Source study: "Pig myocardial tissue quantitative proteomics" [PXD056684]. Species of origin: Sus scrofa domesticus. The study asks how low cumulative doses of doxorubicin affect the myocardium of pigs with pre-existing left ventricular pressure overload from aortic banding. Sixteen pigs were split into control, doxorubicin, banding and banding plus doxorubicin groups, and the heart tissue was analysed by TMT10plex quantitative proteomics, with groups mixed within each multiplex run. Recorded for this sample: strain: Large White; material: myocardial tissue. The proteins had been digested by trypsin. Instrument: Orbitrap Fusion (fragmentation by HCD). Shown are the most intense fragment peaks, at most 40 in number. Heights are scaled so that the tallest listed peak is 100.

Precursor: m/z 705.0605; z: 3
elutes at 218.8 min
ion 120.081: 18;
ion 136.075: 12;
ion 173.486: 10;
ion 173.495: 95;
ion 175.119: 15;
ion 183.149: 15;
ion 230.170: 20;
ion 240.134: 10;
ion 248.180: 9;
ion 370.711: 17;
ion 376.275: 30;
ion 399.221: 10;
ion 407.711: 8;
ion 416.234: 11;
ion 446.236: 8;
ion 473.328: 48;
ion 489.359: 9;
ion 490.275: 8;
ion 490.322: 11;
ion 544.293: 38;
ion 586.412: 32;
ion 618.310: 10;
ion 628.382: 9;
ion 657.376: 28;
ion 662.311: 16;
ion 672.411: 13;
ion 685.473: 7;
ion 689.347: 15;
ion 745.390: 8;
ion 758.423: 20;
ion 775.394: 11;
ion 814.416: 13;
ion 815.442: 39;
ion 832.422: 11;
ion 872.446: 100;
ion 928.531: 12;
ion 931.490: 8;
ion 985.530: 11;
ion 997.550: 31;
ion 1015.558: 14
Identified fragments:
872.446,y8
815.442,b6
544.293,b3
997.550,b8-H2O
657.376,b4
230.170,whole tag
758.423,b5
662.311,y6
175.119,y1
1015.558,b8
928.531,b7
416.234,b2
775.394,y7
985.530,y9
446.236,y4
Leading candidate: (+229.16)-ADQLTGLSLLPLSEEAAR - 99%
Precursor mass error: -1.5 ppm; Cleavages seen: 13 of 17